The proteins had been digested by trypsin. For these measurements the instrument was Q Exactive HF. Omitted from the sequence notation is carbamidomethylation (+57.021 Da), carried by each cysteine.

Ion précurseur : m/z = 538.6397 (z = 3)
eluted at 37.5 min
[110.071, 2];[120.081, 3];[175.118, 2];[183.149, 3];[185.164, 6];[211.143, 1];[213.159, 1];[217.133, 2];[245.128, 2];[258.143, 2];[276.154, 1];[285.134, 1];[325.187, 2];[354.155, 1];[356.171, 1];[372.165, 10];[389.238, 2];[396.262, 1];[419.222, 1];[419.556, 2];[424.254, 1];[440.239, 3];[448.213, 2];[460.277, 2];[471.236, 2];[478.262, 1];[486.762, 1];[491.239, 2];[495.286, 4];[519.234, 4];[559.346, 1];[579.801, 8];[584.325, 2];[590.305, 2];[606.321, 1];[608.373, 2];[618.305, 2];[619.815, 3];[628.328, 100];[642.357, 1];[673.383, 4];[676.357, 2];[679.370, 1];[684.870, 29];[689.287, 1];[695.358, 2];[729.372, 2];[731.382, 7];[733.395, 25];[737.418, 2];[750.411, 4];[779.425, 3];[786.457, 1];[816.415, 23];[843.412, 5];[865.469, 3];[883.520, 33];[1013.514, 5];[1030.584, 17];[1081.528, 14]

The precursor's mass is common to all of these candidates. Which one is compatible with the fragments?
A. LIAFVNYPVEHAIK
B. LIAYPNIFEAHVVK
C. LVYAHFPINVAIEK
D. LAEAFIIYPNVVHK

Pick C, LVYAHFPINVAIEK. Ion types: b and y; matched: 0 for A, 1 for B, 11 for C and 0 for D.

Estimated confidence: high, 99%
Peaks accounted for:
y2: 276.154
y3: 389.238
y4: 460.277
y5: 559.346
y6: 673.383
y7: 786.457
y8: 883.520
y9: 1030.584
b2: 213.159
b5: 584.325
b6: 731.382
y2-H2O: 258.143
a2: 185.164
int PIN: 325.187
int AHF: 356.171
int YAH: 372.165
int PINV: 424.254
int VYAH: 471.236
int YAHF: 519.234
int PINVAI: 608.373
imm. H: 110.071
imm. F: 120.081